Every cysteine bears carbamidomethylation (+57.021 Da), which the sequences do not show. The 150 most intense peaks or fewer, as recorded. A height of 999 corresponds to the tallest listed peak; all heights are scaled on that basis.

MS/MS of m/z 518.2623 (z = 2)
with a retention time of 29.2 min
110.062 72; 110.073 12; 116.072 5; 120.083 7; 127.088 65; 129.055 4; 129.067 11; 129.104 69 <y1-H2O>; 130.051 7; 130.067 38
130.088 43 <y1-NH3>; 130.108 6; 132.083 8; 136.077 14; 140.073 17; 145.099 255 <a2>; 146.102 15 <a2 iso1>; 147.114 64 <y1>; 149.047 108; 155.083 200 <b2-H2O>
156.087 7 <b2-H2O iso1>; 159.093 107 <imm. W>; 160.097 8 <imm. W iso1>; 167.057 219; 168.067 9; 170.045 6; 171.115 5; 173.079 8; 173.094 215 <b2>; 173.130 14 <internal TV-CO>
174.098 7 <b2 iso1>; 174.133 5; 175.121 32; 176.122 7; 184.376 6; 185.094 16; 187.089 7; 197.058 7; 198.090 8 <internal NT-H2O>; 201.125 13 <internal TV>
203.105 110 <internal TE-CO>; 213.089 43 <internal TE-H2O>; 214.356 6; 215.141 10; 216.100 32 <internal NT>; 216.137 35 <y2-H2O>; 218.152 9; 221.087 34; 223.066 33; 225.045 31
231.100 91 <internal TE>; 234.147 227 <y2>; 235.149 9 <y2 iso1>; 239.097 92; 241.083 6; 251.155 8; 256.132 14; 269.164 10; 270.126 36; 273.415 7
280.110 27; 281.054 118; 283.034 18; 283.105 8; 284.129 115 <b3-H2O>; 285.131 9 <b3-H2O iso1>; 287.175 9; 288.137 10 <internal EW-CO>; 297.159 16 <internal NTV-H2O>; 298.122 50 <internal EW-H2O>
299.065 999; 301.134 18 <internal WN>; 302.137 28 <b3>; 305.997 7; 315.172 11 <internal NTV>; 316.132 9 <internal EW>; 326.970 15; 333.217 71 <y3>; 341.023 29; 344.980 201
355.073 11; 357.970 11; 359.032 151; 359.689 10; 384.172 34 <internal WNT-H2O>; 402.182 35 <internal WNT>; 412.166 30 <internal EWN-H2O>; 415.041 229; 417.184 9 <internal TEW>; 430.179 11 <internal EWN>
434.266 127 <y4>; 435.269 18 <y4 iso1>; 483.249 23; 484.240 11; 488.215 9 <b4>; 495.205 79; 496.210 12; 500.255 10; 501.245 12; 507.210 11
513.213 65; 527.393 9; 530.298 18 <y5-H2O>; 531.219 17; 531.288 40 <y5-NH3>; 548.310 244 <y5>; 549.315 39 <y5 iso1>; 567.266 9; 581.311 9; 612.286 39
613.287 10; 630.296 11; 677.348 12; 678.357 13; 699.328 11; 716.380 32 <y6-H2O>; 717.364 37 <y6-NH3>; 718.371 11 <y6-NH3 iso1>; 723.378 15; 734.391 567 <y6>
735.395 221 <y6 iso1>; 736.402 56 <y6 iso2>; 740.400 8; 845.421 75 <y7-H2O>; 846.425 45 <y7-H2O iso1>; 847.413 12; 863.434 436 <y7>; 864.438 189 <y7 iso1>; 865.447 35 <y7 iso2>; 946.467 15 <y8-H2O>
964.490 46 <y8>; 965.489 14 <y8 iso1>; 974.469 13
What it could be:
1. ATEWNTVSK, probability 99%
Modifications: none; Formula: C45H70N12O16; Monoisotopic mass: 1034.5033 Da; Precursor error: +6.5 ppm; Explained intensity: 57%; Organism: Homo sapiens; Neutral mass: 1034.510 Da

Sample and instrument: Source species: Homo sapiens. The peptide ions were fragmented by HCD.